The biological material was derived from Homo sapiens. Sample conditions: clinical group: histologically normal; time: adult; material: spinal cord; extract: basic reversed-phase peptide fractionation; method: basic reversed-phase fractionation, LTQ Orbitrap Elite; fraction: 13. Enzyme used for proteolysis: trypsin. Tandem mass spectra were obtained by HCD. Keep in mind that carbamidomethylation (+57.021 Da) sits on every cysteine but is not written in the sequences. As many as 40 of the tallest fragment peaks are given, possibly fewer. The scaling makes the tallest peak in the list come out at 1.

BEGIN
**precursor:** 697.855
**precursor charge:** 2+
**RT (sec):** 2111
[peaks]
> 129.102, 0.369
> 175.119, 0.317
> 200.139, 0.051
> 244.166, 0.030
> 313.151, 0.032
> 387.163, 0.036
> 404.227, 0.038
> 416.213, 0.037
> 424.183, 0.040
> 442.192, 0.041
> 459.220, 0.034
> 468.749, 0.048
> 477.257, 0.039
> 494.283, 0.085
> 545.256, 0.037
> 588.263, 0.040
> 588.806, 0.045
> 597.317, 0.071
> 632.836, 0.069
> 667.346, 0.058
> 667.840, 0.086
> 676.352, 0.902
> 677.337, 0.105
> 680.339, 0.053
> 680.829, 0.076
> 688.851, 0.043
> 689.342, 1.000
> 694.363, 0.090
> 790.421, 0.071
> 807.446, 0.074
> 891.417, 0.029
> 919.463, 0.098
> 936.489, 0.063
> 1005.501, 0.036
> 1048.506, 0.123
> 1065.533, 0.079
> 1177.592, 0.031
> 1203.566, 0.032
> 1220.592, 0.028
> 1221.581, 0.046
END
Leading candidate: (carb)-SAKEEIAEYRR - secure, 99%
Mods: carbamylation on the N-terminus
Elemental formula: C58H95N19O21
Organism: Homo sapiens
Observed mass: 1393.695 Da
Fragment matches: 175.12 is y1 | 494.28 is y3 | 694.36 is y5 | 807.45 is y6 | 404.23 is y6++ | 936.49 is y7 | 468.75 is y7++ | 1065.53 is y8 | 597.32 is y9++ | 632.84 is y10++ | 459.22 is b4 | 588.26 is b5 | 1220.59 is b10 | 477.26 is y3-NH3 | 676.35 is y5-H2O | 677.34 is y5-NH3 | 790.42 is y6-NH3 | 919.46 is y7-NH3 | 1048.51 is y8-NH3 | 588.81 is y9-NH3++ | 313.15 is b3-NH3 | 442.19 is b4-NH3 | 1203.57 is b10-NH3 | 688.85 is precursor-H2O++ | 689.34 is precursor-NH3++ | 200.14 is int(AK)